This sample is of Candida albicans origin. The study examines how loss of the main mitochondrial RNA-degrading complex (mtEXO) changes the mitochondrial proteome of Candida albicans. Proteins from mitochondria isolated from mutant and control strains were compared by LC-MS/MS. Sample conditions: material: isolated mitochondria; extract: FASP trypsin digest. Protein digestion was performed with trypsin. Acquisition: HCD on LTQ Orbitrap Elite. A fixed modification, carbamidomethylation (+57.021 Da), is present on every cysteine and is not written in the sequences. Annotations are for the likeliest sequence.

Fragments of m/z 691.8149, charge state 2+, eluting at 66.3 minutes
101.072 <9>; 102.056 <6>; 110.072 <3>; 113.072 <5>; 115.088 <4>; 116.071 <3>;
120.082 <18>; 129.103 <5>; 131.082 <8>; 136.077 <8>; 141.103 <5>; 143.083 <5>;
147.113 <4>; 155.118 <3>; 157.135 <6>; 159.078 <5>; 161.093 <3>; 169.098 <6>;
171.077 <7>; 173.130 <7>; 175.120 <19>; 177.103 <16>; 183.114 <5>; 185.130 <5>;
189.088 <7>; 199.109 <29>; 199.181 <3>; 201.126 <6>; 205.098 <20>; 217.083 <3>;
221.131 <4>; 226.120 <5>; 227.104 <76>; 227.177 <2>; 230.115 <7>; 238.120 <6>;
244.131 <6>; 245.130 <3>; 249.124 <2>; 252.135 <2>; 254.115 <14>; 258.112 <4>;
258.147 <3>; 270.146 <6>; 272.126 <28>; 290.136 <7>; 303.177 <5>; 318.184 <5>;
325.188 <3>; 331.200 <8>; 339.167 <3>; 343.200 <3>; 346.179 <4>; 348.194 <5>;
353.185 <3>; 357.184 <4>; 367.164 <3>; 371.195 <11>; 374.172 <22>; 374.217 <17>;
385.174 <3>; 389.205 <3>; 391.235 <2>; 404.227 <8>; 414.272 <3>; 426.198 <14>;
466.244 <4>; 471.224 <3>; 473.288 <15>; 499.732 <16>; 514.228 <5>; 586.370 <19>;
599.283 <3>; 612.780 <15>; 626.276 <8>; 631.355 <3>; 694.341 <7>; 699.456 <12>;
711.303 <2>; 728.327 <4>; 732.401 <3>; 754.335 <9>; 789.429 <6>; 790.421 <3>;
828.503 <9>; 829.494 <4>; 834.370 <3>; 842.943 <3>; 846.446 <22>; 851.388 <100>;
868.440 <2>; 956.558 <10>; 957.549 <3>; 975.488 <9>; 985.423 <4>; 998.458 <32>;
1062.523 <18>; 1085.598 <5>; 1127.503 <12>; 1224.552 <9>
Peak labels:
* 101.072 = immonium Q
* 102.056 = immonium E
* 120.082 = immonium F
* 131.082 = a2
* 159.078 = b2
* 175.120 = y1
* 238.120 = b3-H2O
* 367.164 = b4-H2O
* 374.172 = internal PEF
* 385.174 = b4
* 426.198 = y7^2
* 466.244 = y4
* 471.224 = internal PEFP
* 499.732 = y8^2
* 514.228 = b5-H2O
* 599.283 = internal PEFPQ
* 612.780 = y10^2
* 626.276 = y5
* 754.335 = y6
* 851.388 = y7
* 998.458 = y8
* 1127.503 = y9
* 1224.552 = y10
Putative peptide: GTPEFPQCGFSR (0.99)
Mods: only the fixed ones; Formula: C60H87N17O19S; Mass error: +4.9 ppm; Bonds covered: 8 of 11; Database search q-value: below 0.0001; Protein match: Monothiol glutaredoxin-5, mitochondrial (CAALFM_C107630WA, Q59PW1); Position in protein: 62-73; Organism: Candida albicans; Neutral mass: 1381.615 Da; Stretches of unproven order: G1-T2, G9-S11